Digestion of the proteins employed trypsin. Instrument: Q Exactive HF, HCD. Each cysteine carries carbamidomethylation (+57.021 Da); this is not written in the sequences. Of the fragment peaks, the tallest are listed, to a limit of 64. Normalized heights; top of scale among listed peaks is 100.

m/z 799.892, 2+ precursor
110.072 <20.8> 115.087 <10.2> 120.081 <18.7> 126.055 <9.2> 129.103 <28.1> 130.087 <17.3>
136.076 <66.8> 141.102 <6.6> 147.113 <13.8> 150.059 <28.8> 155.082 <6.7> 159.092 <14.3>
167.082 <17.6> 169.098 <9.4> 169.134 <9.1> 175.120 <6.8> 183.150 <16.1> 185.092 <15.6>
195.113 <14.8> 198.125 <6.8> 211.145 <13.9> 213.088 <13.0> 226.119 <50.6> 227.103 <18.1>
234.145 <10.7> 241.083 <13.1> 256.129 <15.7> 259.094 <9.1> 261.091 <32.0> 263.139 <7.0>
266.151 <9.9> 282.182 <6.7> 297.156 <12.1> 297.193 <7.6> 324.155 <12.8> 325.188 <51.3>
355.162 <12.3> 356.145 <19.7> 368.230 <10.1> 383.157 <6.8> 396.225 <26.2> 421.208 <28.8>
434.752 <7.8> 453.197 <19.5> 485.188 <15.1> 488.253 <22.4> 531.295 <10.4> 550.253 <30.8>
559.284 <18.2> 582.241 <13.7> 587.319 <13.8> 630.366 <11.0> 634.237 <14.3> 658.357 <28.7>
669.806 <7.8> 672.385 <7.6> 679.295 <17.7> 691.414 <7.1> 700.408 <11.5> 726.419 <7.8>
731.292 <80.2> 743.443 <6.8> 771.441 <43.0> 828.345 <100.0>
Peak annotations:
  828.345 y7
  731.292 y6
  136.076 imm(Y)
  325.188 int. PQV
  771.441 b7
  261.091 y2-H2O
  550.253 int. PPPEE
  421.208 int. PPPE
  150.059 y1
  658.357 b6
  396.225 b4
  488.253 int. PQVY
  356.145 int. PEE
  453.197 int. PPEE
  559.284 b5
  679.295 int. PPPEEE
  485.188 int. PEEE
  634.237 y5
  587.319 int. PQVYV
  582.241 int. PPEEE
  324.155 int. PPE
  297.156 b3
  700.408 int. PQVYVL
  630.366 a6
  531.295 a5
  368.230 a4
  169.098 b2
  743.443 a7
  141.102 a2
Putative IDs:
* APQVYVLPPPEEEM | very high
Share of listed intensity explained: 62% | Bonds covered: 9 of 13 | Observed mass: 1597.769 Da